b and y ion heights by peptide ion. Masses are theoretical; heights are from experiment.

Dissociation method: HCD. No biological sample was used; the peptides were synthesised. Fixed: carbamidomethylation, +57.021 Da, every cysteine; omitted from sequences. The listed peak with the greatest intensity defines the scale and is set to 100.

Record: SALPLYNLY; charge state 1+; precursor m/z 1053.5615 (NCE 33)
159.076 11 b2
182.081 4 y1
272.160 45 b3
295.165 28 y2
369.213 90 b4
409.208 10 y3
482.297 41 b5
572.271 15 y4
645.361 31 b6
759.404 26 b7
782.408 100 y6
872.488 15 b8
895.492 13 y7

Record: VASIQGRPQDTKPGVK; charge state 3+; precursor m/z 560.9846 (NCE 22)
147.113 1 y1
171.113 26 b2
258.145 9 b3
315.203 1 y6^2
356.709 2 b7^2
371.229 4 b4
400.255 1 y4
469.264 1 b9^2
485.272 2 y9^2
499.287 5 b5
526.778 1 b10^2
563.322 1 y10^2
591.833 33 y11^2
629.398 2 y6
655.862 56 y12^2
712.404 18 y13^2
712.410 18 b7
755.920 100 y14^2
767.920 1 b15^2
791.439 22 y15^2
969.536 2 y9
1052.548 1 b10

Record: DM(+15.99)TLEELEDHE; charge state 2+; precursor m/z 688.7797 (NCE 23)
148.060 2 y1
263.070 100 b2
285.119 12 y2
364.117 59 b3
400.146 18 y3
450.683 1 y7^2
477.201 23 b4
507.225 2 y8^2
529.189 33 y4
557.749 3 y9^2
606.244 18 b5
615.253 4 b10^2
631.266 7 y10^2
642.273 30 y5
735.287 9 b6
771.316 44 y6
848.371 6 b7
900.358 85 y7
977.413 3 b8
1013.442 40 y8
1092.440 1 b9
1114.490 68 y9

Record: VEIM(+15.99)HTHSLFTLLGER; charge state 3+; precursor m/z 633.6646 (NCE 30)
175.119 21 y1
181.095 4 y3^2
229.118 71 b2
294.179 3 y5^2
342.202 10 b3
361.183 44 y3
432.705 18 b7^2
474.267 54 y4
476.221 53 b8^2
532.763 29 b9^2
586.825 8 y10^2
587.351 42 y5
606.298 27 b10^2
626.297 4 b5
637.349 6 y11^2
656.821 11 b11^2
688.399 83 y6
705.878 36 y12^2
779.396 31 y13^2
835.467 80 y7
835.938 100 y14^2
864.403 5 b7
900.459 33 y15^2
948.551 21 y8
1035.583 28 y9
1172.642 13 y10
1273.690 9 y11

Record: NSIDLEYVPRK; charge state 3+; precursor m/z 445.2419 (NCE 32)
147.113 26 y1
200.637 7 y3^2
202.082 10 b2
250.171 2 y4^2
303.214 3 y2
315.166 3 b3
331.703 6 y5^2
396.224 12 y6^2
400.267 100 y3
430.193 4 b4
452.766 16 y7^2
499.335 31 y4
510.280 30 y8^2
543.277 1 b5
566.822 4 y9^2
610.338 2 y10^2
662.398 65 y5
791.441 38 y6
904.525 9 y7
1019.552 13 y8

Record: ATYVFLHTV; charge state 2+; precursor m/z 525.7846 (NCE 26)
110.071 3 immonium H
118.086 2 y1
173.092 33 b2
219.134 5 y2
235.142 33 y4^2
336.155 18 b3
356.193 35 y3
435.224 8 b4
439.742 16 y7^2
469.277 19 y4
490.266 4 y8^2
616.345 100 y5
715.414 61 y6
832.435 2 b7
878.477 71 y7
979.525 5 y8

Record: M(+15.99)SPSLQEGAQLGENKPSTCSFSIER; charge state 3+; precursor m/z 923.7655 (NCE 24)
175.119 10 y1
235.075 100 b2
332.127 6 b3
419.159 14 b4
532.244 15 b5
592.274 13 y10^2
656.322 10 y11^2
660.302 11 b6
713.343 13 y12^2
738.378 5 y6
789.345 12 b7
806.375 31 y14^2
862.917 10 y15^2
898.409 6 y7
917.403 6 b9
926.947 16 y16^2
990.976 55 y18^2
1045.462 6 b10
1055.497 60 y19^2
1086.488 6 y9
1119.526 37 y20^2
1158.546 8 b11
1176.068 16 y21^2
1183.541 68 y10
1219.584 14 y22^2
1268.111 77 y23^2
1311.627 8 y24^2
1311.636 8 y11

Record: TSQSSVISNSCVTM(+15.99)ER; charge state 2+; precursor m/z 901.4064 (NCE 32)
175.119 10 y1
189.087 5 b2
304.162 3 y2
317.146 10 b3
404.178 12 b4
451.197 6 y3
491.210 3 b5
552.245 19 y4
590.278 8 b6
651.313 7 y5
703.362 2 b7
811.344 11 y6
898.376 20 y7
1012.419 24 y8
1099.451 100 y9
1212.535 75 y10
1311.603 21 y11
1398.635 14 y12
1485.667 20 y13

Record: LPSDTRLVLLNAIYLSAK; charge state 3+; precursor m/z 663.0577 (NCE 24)
147.113 16 y1
211.144 28 b2
298.176 4 b3
305.182 9 y3
413.203 9 b4
418.266 7 y4
440.250 15 y8^2
441.756 40 b8^2
496.792 15 y9^2
498.298 67 b9^2
554.840 54 b10^2
611.861 29 b11^2
647.380 59 b12^2
694.413 37 y6
703.922 16 b13^2
765.451 25 y7
785.454 9 b14^2
787.985 20 y14^2
845.499 11 y15^2
879.493 68 y8
882.504 15 b8
889.015 100 y16^2
937.541 79 y17^2
992.578 13 y9
995.588 14 b9
1105.662 10 y10
1108.672 8 b10